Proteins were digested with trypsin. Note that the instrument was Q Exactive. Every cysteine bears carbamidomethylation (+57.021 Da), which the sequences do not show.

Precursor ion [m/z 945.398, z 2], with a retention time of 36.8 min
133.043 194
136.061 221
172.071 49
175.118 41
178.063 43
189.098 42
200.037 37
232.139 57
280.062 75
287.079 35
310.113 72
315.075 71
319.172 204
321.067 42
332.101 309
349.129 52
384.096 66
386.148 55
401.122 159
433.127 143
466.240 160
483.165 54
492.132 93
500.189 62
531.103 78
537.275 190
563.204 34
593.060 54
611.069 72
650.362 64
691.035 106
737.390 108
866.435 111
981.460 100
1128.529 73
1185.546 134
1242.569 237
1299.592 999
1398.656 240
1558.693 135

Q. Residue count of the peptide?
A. 18 residues in total.

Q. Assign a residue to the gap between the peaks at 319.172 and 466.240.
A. Gap of 147.068 observed, consistent with residue mass 147.068 for phenylalanine (F).

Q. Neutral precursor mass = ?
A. The m/z less the proton mass (1.00728), all multiplied by 2, is 1888.781 Da.

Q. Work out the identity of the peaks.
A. 133.043 [imm(C(cam))]; 172.071 [b(2)]; 175.118 [y(1)]; 232.139 [y(2)]; 315.075 [b(3)-NH3]; 319.172 [y(3)]; 321.067 [int CC]; 332.101 [b(3)]; 466.240 [y(4)]; 492.132 [b(4)]; 537.275 [y(5)]; 650.362 [y(6)]; 737.390 [y(7)]; 866.435 [y(8)]; 981.460 [y(9)]; 1128.529 [y(10)]; 1185.546 [y(11)]; 1242.569 [y(12)]; 1299.592 [y(13)]; 1398.656 [y(14)]; 1558.693 [y(15)]

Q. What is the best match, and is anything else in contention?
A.
1) NGCCVGGGFDESLAFSGR (99%)

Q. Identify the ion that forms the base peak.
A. m/z 1299.592 is assigned as y(13), that is, the last 13 residues (GGGFDESLAFSGR), charge 1+.

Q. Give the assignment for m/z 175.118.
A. m/z 175.118 is identified as y(1), representing the last residue (R), charge 1+.

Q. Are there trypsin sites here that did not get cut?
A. Zero missed sites.